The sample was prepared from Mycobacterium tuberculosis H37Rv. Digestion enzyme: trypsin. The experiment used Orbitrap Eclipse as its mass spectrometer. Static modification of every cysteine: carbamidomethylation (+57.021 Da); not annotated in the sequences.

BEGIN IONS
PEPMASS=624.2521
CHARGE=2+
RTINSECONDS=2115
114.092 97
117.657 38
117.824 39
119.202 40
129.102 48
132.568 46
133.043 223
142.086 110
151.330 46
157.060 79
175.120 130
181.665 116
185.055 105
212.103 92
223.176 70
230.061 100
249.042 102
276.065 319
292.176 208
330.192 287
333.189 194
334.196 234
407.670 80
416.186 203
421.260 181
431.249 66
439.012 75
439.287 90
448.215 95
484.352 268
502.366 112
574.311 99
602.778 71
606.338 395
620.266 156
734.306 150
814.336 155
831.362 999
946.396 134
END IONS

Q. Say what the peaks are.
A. 175.12 y1, 333.19 y3, 448.22 y4, 620.27 y6, 734.31 y7, 831.36 y8, 416.19 y8^2, 946.40 y9, 142.09 b1, 814.34 y8-NH3, 407.67 y8-NH3^2, 114.09 a1, 212.10 int. PN, 276.07 int. CD, 133.04 C(cam) immonium

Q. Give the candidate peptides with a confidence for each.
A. [+42.0106]-VCDPNGDDTGR (very high)

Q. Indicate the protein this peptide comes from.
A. Exodeoxyribonuclease 7 small subunit (xseB, P9WF29), residues 2 to 12.

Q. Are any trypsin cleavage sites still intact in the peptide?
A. None.

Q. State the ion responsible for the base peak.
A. m/z 831.362 is due to y8, that is, the last 8 residues (PNGDDTGR), charge 1+.